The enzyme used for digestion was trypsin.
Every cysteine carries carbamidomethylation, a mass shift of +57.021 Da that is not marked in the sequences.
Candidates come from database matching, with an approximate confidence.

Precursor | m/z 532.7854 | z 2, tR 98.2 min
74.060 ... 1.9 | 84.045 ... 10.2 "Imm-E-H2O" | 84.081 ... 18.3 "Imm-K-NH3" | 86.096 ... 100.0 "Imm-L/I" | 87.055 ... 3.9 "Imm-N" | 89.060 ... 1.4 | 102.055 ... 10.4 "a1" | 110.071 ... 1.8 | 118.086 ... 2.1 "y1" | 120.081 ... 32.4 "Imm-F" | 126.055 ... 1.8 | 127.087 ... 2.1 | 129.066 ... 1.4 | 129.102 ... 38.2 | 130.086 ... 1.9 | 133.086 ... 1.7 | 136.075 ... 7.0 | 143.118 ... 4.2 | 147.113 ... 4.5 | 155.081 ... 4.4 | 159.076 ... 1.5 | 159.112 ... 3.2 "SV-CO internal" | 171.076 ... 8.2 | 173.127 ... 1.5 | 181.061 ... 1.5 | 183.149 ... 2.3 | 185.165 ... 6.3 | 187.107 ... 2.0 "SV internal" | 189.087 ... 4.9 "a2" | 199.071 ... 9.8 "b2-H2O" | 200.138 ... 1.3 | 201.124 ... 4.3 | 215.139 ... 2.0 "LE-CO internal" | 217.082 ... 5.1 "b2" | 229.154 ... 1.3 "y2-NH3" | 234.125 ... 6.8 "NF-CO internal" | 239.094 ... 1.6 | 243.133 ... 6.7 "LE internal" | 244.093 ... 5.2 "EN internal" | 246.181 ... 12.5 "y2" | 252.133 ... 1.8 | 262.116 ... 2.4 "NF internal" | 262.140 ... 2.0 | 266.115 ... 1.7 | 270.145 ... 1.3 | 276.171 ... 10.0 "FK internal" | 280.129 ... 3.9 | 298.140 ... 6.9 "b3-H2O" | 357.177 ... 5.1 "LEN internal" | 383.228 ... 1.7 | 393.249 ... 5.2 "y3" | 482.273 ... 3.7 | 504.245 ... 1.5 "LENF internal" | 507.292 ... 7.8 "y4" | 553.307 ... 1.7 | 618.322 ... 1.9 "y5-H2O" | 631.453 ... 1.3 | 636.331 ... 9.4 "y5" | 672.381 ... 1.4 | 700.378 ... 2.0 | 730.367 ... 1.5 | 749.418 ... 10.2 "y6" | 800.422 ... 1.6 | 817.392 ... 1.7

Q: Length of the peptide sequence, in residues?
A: It contains 9 residues.

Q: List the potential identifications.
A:
1. ESVLENFKV - 99%

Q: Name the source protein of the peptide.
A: Flagellar assembly protein FliH (B0X41_00695, A0AB36KE81, Helicobacter pylori), residues 251 to 259 (other genes whose proteins hold it: 16).